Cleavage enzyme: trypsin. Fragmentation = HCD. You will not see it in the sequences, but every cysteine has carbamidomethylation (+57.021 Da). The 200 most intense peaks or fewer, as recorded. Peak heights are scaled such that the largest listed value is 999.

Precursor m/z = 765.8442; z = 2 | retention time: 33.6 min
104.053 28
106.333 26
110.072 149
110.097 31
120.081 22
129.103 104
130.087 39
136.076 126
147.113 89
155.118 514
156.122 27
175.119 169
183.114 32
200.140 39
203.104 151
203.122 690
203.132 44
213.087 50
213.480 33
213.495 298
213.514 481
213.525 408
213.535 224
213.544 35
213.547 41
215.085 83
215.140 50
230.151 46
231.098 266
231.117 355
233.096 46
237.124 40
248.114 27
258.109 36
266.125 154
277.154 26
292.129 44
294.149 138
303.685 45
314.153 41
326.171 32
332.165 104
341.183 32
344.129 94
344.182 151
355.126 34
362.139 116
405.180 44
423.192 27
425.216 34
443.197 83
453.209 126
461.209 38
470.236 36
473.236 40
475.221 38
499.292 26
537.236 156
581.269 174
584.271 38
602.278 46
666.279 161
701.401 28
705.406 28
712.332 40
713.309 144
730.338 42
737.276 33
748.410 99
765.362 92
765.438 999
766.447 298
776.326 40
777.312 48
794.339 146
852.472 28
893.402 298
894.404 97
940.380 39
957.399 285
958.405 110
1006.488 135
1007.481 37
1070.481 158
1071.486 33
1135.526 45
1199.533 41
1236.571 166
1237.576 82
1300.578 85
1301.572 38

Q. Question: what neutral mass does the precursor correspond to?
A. Take the m/z, subtract 1.00728, multiply what remains by 2, and you get 1529.674 Da.

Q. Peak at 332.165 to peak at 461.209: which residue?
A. They sit 129.044 apart, and that matches glutamate (E) (residue mass 129.043).

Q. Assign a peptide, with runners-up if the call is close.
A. VMTELYQENEM(ox)K
Match probability: 99%

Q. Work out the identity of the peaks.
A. 104.053 immonium M | 129.103 y(1)-H2O | 130.087 y(1)-NH3 | 136.076 immonium Y | 147.113 y(1) | 203.122 a(2) | 230.151 y(2)-CH4SO | 231.117 b(2) | 294.149 y(2) | 314.153 b(3)-H2O | 326.171 TEL-H2O internal | 332.165 b(3) | 344.129 MTE-H2O internal | 344.182 TEL internal | 362.139 MTE internal | 405.180 y(3)-H2O | 423.192 y(3) | 443.197 b(4)-H2O | 461.209 b(4) | 473.236 y(4)-CH4SO | 475.221 MTEL internal | 537.236 y(4) | 602.278 y(5)-CH4SO | 666.279 y(5) | 730.338 y(6)-CH4SO | 776.326 y(6)-H2O | 777.312 y(6)-NH3 | 794.339 y(6) | 893.402 y(7)-CH4SO | 894.404 y(7)-CH4SO iso1 | 940.380 y(7)-NH3 | 957.399 y(7) | 958.405 y(7) iso1 | 1006.488 y(8)-CH4SO | 1070.481 y(8) | 1071.486 y(8) iso1 | 1135.526 y(9)-CH4SO | 1199.533 y(9) | 1236.571 y(10)-CH4SO | 1237.576 y(10)-CH4SO iso1 | 1300.578 y(10) | 1301.572 y(10) iso1